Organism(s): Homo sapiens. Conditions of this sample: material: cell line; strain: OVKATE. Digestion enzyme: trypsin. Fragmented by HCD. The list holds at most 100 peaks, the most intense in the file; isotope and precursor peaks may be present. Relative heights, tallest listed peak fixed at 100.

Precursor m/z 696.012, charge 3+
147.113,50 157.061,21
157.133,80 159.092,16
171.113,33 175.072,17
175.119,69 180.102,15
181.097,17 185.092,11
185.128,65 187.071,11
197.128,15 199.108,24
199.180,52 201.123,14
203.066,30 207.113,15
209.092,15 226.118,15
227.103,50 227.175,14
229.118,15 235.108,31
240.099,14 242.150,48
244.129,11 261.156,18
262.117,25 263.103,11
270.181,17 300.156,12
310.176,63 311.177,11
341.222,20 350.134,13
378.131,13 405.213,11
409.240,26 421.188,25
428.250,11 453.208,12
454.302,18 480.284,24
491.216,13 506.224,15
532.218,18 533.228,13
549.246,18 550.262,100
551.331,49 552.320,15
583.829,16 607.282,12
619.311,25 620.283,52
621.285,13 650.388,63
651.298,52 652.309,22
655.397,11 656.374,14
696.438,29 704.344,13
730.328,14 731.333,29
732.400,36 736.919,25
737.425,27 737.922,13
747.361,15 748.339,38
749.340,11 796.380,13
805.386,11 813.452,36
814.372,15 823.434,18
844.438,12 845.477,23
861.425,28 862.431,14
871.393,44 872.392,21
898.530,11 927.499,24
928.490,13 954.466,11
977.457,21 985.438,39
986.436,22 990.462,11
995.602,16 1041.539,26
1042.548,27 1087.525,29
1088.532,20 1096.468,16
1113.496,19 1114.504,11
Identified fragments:
y1 +K: 147.11
y2 +N: 261.16
y3 +C(+57.02): 421.19
y4 +Q: 549.25
y5 +A: 620.28
y6 +Q: 748.34
y7 +I: 861.43
y8 +E: 990.46
y9 +P: 1087.53
y11^2 +ES: 652.31
b2 +AL: 185.13
b4 +VG: 341.22
b5 +L: 454.30
y2-NH3: 244.13
y4-NH3: 532.22
b7-H2O: 650.39
a2: 157.13
LVG internal: 270.18
y5 13C: 621.29
y6 13C: 749.34
y7 13C: 862.43
y9 13C: 1088.53
Matches:
  ALVGLVN(+0.98)DESPEIQAQC(+57.02)NK (prob. 65%)
  ALVGLVNDESPEIQAQC(+57.02)NK isolated at M+1 (prob. 35%)
Deamidation and a 13C precursor both add about 1 Da.
Source protein: TELO2-interacting protein 1 homolog (TTI1, O43156) | Location: 335-353 | Species: Homo sapiens